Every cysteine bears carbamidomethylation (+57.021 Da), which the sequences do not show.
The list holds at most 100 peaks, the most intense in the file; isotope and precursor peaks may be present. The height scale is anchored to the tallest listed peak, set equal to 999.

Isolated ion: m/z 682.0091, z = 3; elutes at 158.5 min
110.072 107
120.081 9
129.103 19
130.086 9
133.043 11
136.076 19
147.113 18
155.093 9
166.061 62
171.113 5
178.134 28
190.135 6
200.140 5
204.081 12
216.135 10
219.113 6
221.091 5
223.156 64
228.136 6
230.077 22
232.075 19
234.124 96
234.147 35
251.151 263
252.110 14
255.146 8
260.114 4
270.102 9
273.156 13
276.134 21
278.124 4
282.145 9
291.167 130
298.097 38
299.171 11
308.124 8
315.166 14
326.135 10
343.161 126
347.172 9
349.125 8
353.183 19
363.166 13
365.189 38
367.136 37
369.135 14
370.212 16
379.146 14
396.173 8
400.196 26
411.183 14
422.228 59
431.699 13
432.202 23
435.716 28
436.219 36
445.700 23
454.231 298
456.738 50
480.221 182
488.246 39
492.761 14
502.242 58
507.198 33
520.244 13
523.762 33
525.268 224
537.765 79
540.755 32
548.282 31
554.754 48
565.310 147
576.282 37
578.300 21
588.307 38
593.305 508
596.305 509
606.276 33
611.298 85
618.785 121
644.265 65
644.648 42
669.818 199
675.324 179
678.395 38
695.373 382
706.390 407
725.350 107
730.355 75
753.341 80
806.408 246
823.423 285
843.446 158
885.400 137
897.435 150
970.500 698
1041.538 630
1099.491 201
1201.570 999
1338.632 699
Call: LHNDLIHCAFQVAAYGSK 99%
Calculated monoisotopic mass: 2042.9996 Da; Precursor mass error: +2.9 ppm; Intensity explained: 81%; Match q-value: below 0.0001
Labelled peaks: 110.072 imm(H), 120.081 imm(F), 129.103 y1-H2O, 130.086 y1-NH3, 133.043 imm(C(cam)), 136.076 imm(Y), 147.113 y1, 171.113 int VA, 200.140 int QV-CO, 204.081 int CA-CO, 216.135 y2-H2O, 219.113 int AF, 221.091 int YG, 223.156 a2, 228.136 int QV, 230.077 int ND, 232.075 int CA, 234.147 y2, 251.151 b2, 252.110 int HN, 270.102 int HC-CO, 273.156 y3-H2O, 276.134 int FQ, 291.167 y3, 298.097 int HC, 299.171 int QVA, 308.124 int YGS, 343.161 int NDL, 347.172 int AFQ, 363.166 int AAYG, 367.136 int HND, 369.135 int HCA, 370.212 int QVAA, 379.146 int CAF, 411.183 int IHC, 422.228 b7²⁺, 436.219 y4-H2O, 454.231 y4, 480.221 b4, 502.242 b8²⁺, 525.268 y5, 537.765 b9²⁺, 565.310 a5, 576.282 b5-NH3, 578.300 y6-H2O, 593.305 b5, 596.305 y6, 611.298 b10²⁺, 669.818 y12²⁺, 675.324 b11²⁺, 678.395 a6, 695.373 y7, 706.390 b6, 806.408 y8-NH3, 843.446 b7, 897.435 y16²⁺, 970.500 y9, 1041.538 y10, 1201.570 y11, 1338.632 y12

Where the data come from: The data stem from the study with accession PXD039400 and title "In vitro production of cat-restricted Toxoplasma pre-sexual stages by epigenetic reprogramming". The study's record names Homo sapiens and Toxoplasma gondii RH. Sample details: strain: RH AP2XII-1 mAID / AP2XI-2 mAID; material: infected human foreskin fibroblast cells; genotype: AP2XII-1 and AP2XI-2 conditional double knockdown (auxin-inducible degron); treatment: indole-3-acetic acid (AP2 depletion); time: 48 h; medium: DMEM with 10% fetal bovine serum. Proteins were digested with trypsin. Instrument of acquisition: Q Exactive HF.